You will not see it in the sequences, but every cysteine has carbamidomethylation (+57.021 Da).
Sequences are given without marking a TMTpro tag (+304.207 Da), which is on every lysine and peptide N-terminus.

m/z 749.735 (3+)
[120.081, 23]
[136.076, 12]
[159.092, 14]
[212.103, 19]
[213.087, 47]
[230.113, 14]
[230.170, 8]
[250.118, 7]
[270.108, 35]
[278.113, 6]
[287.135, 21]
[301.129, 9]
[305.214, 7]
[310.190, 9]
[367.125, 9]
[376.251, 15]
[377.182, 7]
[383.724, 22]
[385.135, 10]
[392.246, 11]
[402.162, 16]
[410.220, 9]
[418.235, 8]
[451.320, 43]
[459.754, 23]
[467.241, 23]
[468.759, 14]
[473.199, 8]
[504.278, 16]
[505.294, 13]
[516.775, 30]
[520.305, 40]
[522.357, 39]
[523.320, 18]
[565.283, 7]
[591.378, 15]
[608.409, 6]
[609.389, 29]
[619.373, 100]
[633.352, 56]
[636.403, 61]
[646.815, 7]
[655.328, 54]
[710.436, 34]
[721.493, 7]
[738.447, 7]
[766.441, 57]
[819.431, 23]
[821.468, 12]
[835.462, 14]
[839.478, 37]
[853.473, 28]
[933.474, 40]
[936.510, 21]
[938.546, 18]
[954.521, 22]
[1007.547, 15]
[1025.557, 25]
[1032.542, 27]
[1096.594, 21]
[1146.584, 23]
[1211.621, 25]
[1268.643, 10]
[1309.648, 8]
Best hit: AEQWNVNYVETSAK
Estimated probability: 99%
Runners-up: none found
Modified residues: only the fixed ones
Calculated mass: 2246.1828 Da
Bond coverage: 13 of 13
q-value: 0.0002
From protein: Ras-related protein Ral-A (RALA, P11233)
Location: 146-159
Species: Homo sapiens
Residues whose order the peaks leave open: none
Ion assignments:
[120.081, 23] "?"
[136.076, 12] "Imm-Y"
[159.092, 14] "Imm-W"
[212.103, 19] "?"
[213.087, 47] "?"
[230.113, 14] "?"
[230.170, 8] "?"
[250.118, 7] "?"
[270.108, 35] "?"
[278.113, 6] "?"
[287.135, 21] "?"
[301.129, 9] "?"
[305.214, 7] "whole tag"
[310.190, 9] "?"
[367.125, 9] "?"
[376.251, 15] "b(1)"
[377.182, 7] "VNY internal"
[383.724, 22] "?"
[385.135, 10] "?"
[392.246, 11] "?"
[402.162, 16] "?"
[410.220, 9] "?"
[418.235, 8] "?"
[451.320, 43] "y(1)"
[459.754, 23] "?"
[467.241, 23] "?"
[468.759, 14] "?"
[473.199, 8] "?"
[504.278, 16] "?"
[505.294, 13] "b(2)"
[516.775, 30] "?"
[520.305, 40] "?"
[522.357, 39] "y(2)"
[523.320, 18] "?"
[565.283, 7] "?"
[591.378, 15] "y(3)-18"
[608.409, 6] "?"
[609.389, 29] "y(3)"
[619.373, 100] "?"
[633.352, 56] "b(3)"
[636.403, 61] "?"
[646.815, 7] "?"
[655.328, 54] "?"
[710.436, 34] "y(4)"
[721.493, 7] "?"
[738.447, 7] "?"
[766.441, 57] "?"
[819.431, 23] "b(4)"
[821.468, 12] "y(5)-18"
[835.462, 14] "?"
[839.478, 37] "y(5)"
[853.473, 28] "?"
[933.474, 40] "b(5)"
[936.510, 21] "?"
[938.546, 18] "y(6)"
[954.521, 22] "?"
[1007.547, 15] "?"
[1025.557, 25] "?"
[1032.542, 27] "b(6)"
[1096.594, 21] "?"
[1146.584, 23] "b(7)"
[1211.621, 25] "?"
[1268.643, 10] "?"
[1309.648, 8] "b(8)"

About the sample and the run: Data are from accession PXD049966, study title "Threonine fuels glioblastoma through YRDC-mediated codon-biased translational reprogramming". The sample comes from Homo sapiens. Cell pellets lysed in NP-40 buffer with protease and phosphatase inhibitors; 50 µg protein trypsin-digested, TMTpro labelled, fractionated, and analysed on an Orbitrap Fusion Lumos with MS2 acquisition. Sample details: strain: GSC456; material: glioblastoma stem cells; health: glioblastoma; fraction: 04. The protease used was trypsin. Precursors were fragmented using HCD; instrument: Orbitrap Fusion Lumos.